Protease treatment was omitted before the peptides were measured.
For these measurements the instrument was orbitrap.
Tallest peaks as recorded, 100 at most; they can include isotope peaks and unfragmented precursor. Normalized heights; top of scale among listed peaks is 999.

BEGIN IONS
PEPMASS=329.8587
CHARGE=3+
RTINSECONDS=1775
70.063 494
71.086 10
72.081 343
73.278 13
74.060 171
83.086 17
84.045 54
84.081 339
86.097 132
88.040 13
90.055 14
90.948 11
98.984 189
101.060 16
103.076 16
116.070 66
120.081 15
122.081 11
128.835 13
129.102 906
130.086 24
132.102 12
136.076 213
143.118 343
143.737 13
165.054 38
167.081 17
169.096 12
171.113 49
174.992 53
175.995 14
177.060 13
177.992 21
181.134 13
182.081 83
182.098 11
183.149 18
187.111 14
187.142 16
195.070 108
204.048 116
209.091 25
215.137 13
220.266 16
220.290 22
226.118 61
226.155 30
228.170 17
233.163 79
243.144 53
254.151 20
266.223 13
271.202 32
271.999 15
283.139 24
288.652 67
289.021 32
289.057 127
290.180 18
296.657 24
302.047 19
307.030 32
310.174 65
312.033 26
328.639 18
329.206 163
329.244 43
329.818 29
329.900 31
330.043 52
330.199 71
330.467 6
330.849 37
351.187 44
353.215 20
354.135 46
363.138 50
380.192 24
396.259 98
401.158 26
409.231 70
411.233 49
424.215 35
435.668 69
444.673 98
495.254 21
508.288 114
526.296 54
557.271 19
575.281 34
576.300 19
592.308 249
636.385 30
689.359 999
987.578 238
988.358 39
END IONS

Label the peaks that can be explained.
70.063  imm. P
72.081  imm. V
84.081  imm. K-NH3
136.076  imm. Y
143.118  a2
169.096  PA internal
171.113  b2
182.081  y1
226.155  KP internal
228.170  VK internal
243.144  NK internal
283.139  PAN internal
296.657  y5(2+)
310.174  y2
380.192  PPAN internal
396.259  b4
409.231  y7(2+)
411.233  PANK internal
424.215  y3
495.254  y4
508.288  PPANK internal
575.281  y5-NH3
592.308  y5
689.359  y6

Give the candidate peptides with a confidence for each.
AVKPPANKY
Match confidence: 99%